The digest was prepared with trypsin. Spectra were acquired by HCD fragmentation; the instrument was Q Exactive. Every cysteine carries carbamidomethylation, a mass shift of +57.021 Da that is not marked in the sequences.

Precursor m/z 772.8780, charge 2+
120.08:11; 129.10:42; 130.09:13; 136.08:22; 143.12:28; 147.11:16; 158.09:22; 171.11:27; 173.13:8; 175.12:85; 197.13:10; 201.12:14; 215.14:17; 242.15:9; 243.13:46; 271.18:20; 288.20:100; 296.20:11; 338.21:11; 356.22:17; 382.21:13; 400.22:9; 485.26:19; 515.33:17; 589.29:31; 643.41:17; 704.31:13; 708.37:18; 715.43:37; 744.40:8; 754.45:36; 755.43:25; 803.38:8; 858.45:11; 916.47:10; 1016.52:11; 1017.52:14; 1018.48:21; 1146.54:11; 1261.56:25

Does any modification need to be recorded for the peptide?
No reportable modification.

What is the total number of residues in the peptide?
The peptide is 13 residues long.

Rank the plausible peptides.
AVIDQCNNDNILR
P(correct): 0.99

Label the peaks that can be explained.
288.20 is y2 | 175.12 is y1 | 143.12 is a2 | 171.11 is b2 | 1261.56 is y10 | 158.09 is y1-17 | 1018.48 is y8 | 271.18 is y2-17 | 515.33 is y4 | 858.45 is y7 | 1146.54 is y9 | 744.40 is y6

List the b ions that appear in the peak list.
b2.